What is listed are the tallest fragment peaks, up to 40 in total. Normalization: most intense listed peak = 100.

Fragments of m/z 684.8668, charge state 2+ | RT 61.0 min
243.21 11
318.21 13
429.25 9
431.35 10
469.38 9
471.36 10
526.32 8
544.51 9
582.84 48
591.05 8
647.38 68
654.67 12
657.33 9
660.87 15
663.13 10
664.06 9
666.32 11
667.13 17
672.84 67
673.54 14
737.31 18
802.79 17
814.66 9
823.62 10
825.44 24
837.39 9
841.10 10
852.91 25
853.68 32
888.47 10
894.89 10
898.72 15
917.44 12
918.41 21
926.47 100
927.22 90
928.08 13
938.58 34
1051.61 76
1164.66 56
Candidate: LLEDPEQLLLEG (0.99)
Mods: none | Elemental formula: C61H101N13O22 | Bond coverage: 5 of 11 | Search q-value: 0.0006 | From protein: Dihydrolipoyllysine-residue succinyltransferase component of 2-oxoglutarate dehydrogenase complex (odhB, P16263) | Protein's organism: Bacillus subtilis | Measured neutral mass: 1367.719 Da | Termini: one end was not made by the enzyme | Order not shown by the fragments: L1-D4, P5-Q7, E11-G12
Marked peaks:
b9 1051.61
b10 1164.66
b8 938.58
b7 825.44
y3 318.21
y4 431.35
b4 471.36
y5 544.51
y5-H2O 526.32

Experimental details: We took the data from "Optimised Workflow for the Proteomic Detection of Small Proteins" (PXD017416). Source organism: Bacillus subtilis subsp. subtilis str. 168. Sample details: strain: 168 trp+; material: cells (intracellular proteins); extract: Lys-C digest; method: LTQ Orbitrap Elite, CID. The fragmentation method was CID. The fragment scans are low resolution (about ±0.5 m/z).